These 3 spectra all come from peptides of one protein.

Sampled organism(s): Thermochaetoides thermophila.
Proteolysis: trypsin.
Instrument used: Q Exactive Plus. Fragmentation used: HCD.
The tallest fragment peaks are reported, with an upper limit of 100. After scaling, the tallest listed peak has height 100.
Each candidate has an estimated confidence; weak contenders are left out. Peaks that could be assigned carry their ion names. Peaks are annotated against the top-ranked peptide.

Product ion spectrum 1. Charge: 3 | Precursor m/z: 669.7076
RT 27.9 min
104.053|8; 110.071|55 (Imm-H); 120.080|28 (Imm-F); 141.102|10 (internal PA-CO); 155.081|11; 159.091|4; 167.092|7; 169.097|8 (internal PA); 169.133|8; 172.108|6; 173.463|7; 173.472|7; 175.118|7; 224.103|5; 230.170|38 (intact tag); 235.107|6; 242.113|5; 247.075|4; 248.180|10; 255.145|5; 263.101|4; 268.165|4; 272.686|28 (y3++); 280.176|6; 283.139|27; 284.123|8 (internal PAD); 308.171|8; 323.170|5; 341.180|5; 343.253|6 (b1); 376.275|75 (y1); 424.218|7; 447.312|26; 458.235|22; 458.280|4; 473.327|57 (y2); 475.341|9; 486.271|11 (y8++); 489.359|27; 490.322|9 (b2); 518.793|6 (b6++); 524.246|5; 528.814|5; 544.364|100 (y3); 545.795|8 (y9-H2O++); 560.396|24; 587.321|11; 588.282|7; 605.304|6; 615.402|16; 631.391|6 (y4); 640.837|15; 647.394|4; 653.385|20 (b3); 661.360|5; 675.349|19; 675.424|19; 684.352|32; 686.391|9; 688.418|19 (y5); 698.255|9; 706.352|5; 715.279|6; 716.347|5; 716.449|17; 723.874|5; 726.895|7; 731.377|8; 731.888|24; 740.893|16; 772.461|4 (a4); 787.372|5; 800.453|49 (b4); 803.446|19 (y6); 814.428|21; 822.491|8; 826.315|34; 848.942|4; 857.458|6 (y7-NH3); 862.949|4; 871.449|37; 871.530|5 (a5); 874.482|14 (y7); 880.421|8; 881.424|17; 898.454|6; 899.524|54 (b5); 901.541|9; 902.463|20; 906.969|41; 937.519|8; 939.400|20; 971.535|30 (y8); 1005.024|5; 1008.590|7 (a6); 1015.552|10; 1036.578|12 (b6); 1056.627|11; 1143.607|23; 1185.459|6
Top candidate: [+229.1629]-LFYFVHPADGSAPK[+229.1629]
Chance of being right: 99%

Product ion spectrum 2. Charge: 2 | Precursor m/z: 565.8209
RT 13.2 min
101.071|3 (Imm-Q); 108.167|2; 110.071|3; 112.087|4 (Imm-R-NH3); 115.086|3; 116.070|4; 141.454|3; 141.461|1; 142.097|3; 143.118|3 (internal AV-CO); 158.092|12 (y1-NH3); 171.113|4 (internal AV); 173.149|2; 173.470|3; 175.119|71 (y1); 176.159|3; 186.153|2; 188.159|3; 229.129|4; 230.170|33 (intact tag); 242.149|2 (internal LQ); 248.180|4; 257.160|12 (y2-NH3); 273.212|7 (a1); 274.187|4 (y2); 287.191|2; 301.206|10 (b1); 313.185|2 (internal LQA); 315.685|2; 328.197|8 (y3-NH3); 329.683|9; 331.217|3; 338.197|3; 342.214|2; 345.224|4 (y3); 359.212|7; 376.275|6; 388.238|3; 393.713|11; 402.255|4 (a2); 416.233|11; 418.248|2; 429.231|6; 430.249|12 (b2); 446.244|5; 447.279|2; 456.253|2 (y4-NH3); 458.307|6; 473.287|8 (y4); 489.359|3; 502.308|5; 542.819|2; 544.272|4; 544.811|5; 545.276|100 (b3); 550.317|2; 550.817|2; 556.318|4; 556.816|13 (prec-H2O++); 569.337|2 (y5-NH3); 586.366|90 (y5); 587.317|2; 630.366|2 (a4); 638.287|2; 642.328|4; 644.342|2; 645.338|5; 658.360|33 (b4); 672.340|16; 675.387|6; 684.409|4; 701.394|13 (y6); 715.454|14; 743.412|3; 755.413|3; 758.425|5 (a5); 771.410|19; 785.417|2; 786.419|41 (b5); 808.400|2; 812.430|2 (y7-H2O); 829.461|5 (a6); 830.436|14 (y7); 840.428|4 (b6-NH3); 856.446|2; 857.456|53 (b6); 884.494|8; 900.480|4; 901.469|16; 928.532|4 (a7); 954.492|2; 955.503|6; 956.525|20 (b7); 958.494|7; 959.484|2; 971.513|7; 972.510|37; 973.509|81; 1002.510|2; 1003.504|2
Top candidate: [+229.1629]-AEDLQAVR
Chance of being right: 99%
Likely also present: [+229.1629]-ESPEVLAR, charge 2, m/z 565.32; its peaks: b2 at 446.244, y4 at 458.307, b4 at 672.340, b5 at 771.410, b6 at 884.494

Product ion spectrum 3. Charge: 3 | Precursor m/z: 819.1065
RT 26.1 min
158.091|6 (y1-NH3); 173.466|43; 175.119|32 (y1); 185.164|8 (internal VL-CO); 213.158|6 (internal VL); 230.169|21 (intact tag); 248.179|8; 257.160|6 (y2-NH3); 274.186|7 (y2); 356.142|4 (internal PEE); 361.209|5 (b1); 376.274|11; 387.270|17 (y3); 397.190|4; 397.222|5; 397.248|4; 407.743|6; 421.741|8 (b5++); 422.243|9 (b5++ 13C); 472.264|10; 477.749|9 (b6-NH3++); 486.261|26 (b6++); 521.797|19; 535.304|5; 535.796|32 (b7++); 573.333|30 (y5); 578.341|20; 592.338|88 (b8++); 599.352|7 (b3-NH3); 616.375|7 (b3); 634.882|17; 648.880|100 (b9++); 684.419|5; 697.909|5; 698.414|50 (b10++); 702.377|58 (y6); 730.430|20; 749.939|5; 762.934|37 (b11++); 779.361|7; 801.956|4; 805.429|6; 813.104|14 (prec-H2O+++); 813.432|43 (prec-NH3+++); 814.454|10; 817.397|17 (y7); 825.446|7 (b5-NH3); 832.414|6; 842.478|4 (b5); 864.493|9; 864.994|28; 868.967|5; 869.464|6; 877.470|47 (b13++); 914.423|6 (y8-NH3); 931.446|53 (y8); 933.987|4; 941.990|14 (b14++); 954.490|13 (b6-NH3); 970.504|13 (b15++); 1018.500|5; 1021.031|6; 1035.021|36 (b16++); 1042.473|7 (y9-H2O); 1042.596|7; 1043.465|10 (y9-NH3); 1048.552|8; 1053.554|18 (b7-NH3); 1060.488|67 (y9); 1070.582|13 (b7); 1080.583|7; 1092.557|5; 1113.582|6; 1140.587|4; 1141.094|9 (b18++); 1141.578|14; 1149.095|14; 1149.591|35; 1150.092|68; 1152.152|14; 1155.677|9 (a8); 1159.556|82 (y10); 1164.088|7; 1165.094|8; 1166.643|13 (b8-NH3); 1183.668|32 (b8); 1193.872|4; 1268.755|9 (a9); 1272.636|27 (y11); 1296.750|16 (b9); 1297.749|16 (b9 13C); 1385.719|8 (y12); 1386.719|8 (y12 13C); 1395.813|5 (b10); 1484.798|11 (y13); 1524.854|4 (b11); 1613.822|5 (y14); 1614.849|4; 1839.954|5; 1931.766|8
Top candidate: [+229.1629]-MVRPEEVLIVENDEGEIVR
Chance of being right: 99%

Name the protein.
Exportin-1 C-terminal domain-containing protein (CTHT_0002400, G0RZB7, Chaetomium thermophilum).

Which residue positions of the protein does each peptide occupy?
MVRPEEVLIVENDEGEIVR (387-405), AEDLQAVR (729-736), LFYFVHPADGSAPK (914-927).

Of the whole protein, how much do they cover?
Coverage 4% (41/1043 residues).